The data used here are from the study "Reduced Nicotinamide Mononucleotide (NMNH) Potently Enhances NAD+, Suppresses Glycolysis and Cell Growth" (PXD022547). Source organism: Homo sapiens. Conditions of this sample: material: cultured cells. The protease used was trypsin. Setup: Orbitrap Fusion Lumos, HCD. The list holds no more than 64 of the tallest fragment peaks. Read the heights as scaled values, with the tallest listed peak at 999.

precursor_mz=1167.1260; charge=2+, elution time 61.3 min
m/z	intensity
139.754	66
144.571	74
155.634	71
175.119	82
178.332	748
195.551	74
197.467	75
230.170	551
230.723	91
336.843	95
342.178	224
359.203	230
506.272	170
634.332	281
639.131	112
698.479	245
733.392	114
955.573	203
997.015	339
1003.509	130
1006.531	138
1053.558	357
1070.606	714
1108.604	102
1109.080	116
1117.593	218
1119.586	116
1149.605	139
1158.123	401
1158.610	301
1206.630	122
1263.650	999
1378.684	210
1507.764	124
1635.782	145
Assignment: VQLK(+229.16)QEDGSLC(+57.02)LVQFPSR
Reliability: 0.99
PTMs: a TMT 6/10/11-plex tag on K4 and carbamidomethylation on C11; Bond coverage: 13 of 17; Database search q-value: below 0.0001; From protein: Signal recognition particle 19 kDa protein (SRP19, P09132); Position in protein: 84-101; Taxon: Homo sapiens; Stretches of unproven order: Q5-E6, L10-L12, P16-S17
Peak identities:
mz,ion
175.119,y1+
230.170,cleaved tag
342.178,y3-NH3+
359.203,y3+
506.272,y4+
634.332,y5+
698.479,b4+
733.392,y6+
955.573,b6+
997.015,y15++
1053.558,y16++
1070.606,b7+
1108.604,y17-H2O++
1109.080,y17-NH3++
1117.593,y17++
1119.586,y9+
1158.123,prec-H2O++
1158.610,prec-NH3++
1206.630,y10+
1263.650,y11+
1378.684,y12+
1635.782,y14+